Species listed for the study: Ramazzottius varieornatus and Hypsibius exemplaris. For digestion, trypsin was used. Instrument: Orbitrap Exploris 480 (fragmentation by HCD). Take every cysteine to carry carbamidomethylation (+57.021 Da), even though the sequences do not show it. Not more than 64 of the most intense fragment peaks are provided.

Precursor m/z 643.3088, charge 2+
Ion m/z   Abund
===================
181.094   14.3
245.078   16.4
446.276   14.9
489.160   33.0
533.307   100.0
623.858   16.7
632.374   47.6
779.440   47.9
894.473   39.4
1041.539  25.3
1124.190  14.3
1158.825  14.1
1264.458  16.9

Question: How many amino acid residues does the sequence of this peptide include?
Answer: The peptide is 11 residues long.

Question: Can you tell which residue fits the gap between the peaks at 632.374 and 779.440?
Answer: A gap of 147.066 fits phenylalanine (F), residue mass 147.068.

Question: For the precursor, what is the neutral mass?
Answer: 1284.603 Da, found by subtracting 1.00728 from the m/z and multiplying the difference by 2.

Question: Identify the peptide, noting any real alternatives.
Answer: {"EDFDFVSGLTR": "99%"}

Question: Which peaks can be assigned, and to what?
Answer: y4+ at 446.276, y5+ at 533.307, y6+ at 632.374, y7+ at 779.440, y8+ at 894.473, y9+ at 1041.539, b2+ at 245.078, b4-H2O+ at 489.160

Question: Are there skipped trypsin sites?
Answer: Missed sites: 0.

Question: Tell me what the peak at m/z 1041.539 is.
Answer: That's y9+ at m/z 1041.539, in other words the last 9 residues (FDFVSGLTR), charge 1+.